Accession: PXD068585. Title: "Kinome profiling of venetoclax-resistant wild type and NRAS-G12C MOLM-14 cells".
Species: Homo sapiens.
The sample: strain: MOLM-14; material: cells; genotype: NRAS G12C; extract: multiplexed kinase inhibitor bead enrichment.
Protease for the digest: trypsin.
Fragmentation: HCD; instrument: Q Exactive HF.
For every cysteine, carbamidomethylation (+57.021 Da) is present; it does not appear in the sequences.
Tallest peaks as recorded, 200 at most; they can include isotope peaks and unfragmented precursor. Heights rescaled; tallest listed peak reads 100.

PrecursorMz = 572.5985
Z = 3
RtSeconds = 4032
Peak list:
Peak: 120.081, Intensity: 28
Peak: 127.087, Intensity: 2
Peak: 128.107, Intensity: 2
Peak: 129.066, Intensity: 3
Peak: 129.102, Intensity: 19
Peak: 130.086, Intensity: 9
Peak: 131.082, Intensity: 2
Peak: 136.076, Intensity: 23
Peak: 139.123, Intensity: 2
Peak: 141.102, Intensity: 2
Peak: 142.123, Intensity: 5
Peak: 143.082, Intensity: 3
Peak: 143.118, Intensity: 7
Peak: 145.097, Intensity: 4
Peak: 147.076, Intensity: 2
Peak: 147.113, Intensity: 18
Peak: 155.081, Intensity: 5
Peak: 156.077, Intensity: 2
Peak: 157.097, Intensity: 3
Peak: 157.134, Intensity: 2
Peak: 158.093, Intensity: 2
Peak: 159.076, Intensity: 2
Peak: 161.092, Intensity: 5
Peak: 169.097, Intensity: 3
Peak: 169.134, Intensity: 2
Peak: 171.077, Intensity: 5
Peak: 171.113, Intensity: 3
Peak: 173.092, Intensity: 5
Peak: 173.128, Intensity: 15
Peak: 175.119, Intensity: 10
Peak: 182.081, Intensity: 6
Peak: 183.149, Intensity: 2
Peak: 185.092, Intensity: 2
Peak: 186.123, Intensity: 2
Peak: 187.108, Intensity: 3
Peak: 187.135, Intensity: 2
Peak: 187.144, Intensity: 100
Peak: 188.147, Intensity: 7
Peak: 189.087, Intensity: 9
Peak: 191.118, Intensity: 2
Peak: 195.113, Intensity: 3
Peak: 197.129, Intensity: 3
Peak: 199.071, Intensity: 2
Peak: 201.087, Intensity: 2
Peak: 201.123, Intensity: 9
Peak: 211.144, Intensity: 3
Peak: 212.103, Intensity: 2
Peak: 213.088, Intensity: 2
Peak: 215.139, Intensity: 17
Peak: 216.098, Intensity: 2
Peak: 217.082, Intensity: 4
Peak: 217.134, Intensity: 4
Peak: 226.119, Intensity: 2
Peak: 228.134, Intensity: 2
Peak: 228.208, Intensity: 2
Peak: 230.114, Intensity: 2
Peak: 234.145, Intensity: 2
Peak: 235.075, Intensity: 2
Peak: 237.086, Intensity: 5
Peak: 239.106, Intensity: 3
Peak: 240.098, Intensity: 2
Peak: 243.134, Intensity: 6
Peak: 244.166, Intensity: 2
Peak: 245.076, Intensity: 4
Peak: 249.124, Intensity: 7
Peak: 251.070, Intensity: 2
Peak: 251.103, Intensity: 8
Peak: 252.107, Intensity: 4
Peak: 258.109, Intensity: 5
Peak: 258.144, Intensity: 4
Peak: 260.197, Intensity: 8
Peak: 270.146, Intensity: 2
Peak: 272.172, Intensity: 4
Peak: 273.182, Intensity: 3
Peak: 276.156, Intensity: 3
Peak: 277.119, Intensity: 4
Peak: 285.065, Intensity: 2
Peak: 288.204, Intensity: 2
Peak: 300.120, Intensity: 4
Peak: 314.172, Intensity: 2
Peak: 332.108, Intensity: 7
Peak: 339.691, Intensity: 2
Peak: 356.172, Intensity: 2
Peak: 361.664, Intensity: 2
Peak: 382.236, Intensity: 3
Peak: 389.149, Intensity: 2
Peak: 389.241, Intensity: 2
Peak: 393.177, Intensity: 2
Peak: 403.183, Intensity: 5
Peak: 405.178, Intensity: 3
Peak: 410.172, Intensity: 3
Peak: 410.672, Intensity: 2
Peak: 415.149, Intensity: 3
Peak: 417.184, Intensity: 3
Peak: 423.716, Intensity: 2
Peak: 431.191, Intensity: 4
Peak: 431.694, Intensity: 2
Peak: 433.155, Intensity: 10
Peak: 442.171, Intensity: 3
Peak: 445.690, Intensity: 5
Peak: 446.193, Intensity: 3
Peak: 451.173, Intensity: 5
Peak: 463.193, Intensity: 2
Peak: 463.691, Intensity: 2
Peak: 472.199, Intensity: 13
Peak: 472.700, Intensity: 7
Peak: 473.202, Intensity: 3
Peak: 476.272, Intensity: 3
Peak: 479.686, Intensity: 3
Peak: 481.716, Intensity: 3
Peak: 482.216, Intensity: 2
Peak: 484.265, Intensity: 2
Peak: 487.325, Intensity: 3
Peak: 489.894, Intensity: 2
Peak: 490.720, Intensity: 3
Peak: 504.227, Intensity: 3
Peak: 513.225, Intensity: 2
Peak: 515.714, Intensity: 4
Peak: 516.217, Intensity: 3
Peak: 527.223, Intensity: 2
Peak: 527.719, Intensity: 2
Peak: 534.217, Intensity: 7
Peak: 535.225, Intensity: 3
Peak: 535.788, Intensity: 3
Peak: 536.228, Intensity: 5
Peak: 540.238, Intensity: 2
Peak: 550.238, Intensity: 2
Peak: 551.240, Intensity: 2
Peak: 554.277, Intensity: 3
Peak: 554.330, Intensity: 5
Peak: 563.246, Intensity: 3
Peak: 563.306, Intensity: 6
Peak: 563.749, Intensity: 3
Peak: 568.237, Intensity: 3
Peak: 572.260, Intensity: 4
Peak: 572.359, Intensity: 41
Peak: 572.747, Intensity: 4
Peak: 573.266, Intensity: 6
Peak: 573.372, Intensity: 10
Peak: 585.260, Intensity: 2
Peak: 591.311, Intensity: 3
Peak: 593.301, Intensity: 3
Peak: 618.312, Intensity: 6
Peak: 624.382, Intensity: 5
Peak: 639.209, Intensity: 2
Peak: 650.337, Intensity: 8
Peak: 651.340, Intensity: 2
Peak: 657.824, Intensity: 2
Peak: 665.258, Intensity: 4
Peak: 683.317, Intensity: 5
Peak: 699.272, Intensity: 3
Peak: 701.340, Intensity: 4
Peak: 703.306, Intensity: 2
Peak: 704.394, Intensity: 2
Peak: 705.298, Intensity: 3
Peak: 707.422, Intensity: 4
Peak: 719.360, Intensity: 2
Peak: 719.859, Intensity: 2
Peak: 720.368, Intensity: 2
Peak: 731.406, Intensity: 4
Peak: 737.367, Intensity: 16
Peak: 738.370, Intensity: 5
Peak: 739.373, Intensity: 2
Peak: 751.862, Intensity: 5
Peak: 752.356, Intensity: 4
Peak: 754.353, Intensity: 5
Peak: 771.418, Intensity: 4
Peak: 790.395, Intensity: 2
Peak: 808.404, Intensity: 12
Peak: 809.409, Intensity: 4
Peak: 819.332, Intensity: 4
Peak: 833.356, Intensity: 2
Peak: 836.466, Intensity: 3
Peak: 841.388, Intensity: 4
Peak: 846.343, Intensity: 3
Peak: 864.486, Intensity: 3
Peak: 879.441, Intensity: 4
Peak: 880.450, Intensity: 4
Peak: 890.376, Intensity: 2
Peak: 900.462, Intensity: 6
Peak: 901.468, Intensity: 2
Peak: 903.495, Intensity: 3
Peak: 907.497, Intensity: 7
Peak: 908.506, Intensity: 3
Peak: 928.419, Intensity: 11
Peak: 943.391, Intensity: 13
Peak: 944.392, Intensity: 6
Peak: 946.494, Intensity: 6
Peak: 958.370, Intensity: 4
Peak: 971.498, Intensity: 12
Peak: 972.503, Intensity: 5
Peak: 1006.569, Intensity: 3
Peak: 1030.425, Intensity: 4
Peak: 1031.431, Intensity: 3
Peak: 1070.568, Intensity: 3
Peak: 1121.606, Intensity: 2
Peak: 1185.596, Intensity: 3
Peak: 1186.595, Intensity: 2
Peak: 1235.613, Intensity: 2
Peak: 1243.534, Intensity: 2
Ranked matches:
  FEQEMATAASSSSLEK, 99%
PTMs: none | Molecular formula: C71H114N18O29S | Monoisotopic mass: 1714.7720 Da | Precursor mass error: +1.0 ppm | Share of listed intensity explained: 19% | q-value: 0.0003 | Observed mass: 1714.774 Da | Residues whose order the peaks leave open: F1-E2, A6-T7
Peak labels:
| m/z | ion |
|---|---|
| 120.081 | imm(F) |
| 129.102 | y1-18 |
| 130.086 | y1-17 |
| 147.113 | y1 |
| 249.124 | a2 |
| 258.144 | y2-18 |
| 276.156 | y2 |
| 277.119 | b2 |
| 389.241 | y3 |
| 405.178 | b3 |
| 476.272 | y4 |
| 534.217 | b4 |
| 535.225 | b4 iso1 |
| 563.306 | y5 |
| 650.337 | y6 |
| 651.340 | y6 iso1 |
| 665.258 | b5 |
| 719.360 | y7-18 |
| 737.367 | y7 |
| 738.370 | y7 iso1 |
| 739.373 | y7 iso2 |
| 790.395 | y8-18 |
| 808.404 | y8 |
| 809.409 | y8 iso1 |
| 819.332 | b7-18 |
| 879.441 | y9 |
| 880.450 | y9 iso1 |
| 890.376 | b8-18 |